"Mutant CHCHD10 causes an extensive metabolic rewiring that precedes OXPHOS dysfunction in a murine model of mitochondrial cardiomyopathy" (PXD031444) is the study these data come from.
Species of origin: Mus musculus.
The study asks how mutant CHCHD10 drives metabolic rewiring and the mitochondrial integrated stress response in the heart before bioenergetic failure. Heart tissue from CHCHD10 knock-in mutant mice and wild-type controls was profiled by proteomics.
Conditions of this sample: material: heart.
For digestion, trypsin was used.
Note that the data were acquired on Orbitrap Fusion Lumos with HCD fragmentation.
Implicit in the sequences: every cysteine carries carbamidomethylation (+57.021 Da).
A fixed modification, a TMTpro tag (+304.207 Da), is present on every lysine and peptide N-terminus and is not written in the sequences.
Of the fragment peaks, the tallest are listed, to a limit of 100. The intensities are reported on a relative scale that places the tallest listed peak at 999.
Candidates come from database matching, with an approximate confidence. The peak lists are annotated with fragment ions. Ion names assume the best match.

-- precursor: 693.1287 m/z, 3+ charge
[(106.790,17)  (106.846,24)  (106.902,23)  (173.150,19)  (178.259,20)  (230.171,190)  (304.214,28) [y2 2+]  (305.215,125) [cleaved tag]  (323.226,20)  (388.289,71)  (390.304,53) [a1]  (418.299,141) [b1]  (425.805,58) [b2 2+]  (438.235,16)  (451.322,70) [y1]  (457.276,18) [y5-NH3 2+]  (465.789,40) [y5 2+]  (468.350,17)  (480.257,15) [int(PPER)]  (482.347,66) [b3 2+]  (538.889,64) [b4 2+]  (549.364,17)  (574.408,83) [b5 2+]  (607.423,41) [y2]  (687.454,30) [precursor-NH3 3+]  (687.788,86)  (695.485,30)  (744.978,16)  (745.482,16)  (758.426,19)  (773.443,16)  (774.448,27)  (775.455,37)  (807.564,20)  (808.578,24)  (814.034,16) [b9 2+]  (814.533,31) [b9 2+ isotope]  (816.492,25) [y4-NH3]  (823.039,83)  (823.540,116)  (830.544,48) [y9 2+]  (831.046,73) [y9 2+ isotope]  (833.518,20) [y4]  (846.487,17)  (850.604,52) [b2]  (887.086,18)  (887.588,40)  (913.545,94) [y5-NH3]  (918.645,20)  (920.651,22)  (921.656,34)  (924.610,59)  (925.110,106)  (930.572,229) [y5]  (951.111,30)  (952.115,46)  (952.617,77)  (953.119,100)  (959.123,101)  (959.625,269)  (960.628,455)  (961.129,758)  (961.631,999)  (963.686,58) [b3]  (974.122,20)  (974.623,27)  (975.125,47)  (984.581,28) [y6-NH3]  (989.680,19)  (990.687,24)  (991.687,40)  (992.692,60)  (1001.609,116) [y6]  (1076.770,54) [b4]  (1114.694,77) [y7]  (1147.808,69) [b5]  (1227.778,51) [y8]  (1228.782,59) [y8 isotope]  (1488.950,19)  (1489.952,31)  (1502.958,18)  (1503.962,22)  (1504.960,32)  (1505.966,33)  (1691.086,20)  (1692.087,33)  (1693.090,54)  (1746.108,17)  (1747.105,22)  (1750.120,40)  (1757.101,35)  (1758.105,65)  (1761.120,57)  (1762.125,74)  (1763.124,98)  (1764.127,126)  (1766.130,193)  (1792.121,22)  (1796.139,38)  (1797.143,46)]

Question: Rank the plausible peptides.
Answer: IKIIAPPERK
ID confidence: 99%

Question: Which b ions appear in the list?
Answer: b1, b2, b3, b4, b5 and b9.